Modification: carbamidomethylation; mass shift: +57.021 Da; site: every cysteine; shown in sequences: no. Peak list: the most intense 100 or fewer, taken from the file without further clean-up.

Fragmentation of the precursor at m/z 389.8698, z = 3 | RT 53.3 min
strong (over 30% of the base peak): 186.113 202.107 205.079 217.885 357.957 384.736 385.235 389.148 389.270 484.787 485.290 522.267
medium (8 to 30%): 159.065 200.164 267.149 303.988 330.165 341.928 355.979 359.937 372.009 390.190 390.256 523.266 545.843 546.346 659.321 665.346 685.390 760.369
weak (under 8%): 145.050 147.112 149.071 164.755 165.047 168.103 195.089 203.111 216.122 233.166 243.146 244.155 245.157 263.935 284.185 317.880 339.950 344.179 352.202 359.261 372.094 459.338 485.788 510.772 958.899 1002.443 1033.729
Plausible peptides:
- FFLTHPSYR, 90%
PTMs: none; Formula: C57H78N14O13; Calculated mass: 1166.5873 Da; Precursor mass error: +0.2 ppm; Explained intensity: 11%; Cleavages seen: 4 of 8; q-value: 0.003; Order not shown by the fragments: F2-L3, P6-R9
Fragment assignments:
y4: 522.267
y5: 659.321
y5++: 330.165
y6: 760.369
y8++: 510.772
a2: 267.149
y4 iso1: 523.266

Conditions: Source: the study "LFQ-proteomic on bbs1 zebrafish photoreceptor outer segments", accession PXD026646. The material is from Danio rerio. Conditions of this sample: material: photoreceptor outer segments (retina); genotype: wild type sibling; time: adult, 5 months; extract: sucrose gradient enriched outer segments. Peptides were produced with trypsin as the protease. Spectra were recorded on Q Exactive HF using HCD fragmentation.